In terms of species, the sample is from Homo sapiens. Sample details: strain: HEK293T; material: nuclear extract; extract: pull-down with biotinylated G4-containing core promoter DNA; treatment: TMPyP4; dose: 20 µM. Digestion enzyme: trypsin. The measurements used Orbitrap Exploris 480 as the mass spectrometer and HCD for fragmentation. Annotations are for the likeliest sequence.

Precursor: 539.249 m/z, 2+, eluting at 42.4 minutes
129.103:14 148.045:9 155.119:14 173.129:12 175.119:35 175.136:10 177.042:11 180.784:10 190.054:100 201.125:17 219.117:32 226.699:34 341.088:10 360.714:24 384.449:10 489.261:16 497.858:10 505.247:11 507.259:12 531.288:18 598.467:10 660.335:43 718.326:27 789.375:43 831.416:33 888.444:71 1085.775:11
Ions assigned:
175.119,y1
190.054,b1
531.288,y4
660.335,y5
789.375,y6
888.444,y7
Possible sequences:
1. [+42.0106]-M[+15.9949]VEEENIR | 99%
Mods: acetylation on the N-terminus and oxidation on M1
Molecular formula: C43H72N12O18S
Share of listed intensity explained: 48%
Bond coverage: 5 of 7
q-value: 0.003
From protein: WD repeat-containing protein 75 (WDR75, Q8IWA0)
Residues: 1-8
Protein's organism: Homo sapiens
Observed mass: 1076.483 Da
Order not shown by the fragments: E5-I7